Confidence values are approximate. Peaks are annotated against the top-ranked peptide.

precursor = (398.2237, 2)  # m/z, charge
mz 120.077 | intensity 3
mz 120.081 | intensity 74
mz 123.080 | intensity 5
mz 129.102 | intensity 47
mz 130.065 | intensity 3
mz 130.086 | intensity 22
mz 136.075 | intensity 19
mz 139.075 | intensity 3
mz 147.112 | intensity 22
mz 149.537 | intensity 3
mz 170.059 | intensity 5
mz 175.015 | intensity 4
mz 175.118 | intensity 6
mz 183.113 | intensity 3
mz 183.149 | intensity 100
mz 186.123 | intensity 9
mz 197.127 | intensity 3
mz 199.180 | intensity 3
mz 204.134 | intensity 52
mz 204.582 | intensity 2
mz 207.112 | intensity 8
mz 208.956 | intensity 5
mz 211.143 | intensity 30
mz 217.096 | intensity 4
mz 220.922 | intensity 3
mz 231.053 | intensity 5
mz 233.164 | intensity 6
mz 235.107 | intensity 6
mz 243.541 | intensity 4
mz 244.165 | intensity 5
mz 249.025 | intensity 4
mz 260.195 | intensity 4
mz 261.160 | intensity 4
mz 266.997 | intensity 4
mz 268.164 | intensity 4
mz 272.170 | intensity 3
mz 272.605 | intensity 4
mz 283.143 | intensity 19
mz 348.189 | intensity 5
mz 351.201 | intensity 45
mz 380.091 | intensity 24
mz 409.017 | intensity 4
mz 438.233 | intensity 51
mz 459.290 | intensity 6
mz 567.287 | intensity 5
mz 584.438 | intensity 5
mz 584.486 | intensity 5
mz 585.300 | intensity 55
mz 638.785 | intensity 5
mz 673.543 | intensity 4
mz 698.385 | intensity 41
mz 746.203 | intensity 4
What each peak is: 120.081 -> immonium F, 129.102 -> y1-H2O, 130.086 -> y1-NH3, 147.112 -> y1, 183.149 -> a2, 186.123 -> y2-H2O, 204.134 -> y2, 207.112 -> int. FS-CO, 211.143 -> b2, 217.096 -> int. FS-H2O, 233.164 -> int. IF-CO, 235.107 -> int. FS, 261.160 -> int. IF, 348.189 -> int. IFS, 351.201 -> y3, 438.233 -> y4, 567.287 -> y5-H2O, 585.300 -> y5, 698.385 -> y6
Candidate sequences:
1. PIFSFGK (uncertain)
2. PLFSFGK (uncertain)
The sequence fits with Ile and with Leu.
Precursor neutral mass: 794.433 Da

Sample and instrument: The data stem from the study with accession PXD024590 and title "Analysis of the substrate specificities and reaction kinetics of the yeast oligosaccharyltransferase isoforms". The specimen is from Saccharomyces cerevisiae. Enzymatic digestion was performed using trypsin. The measurements used Q Exactive as the mass spectrometer and HCD for fragmentation.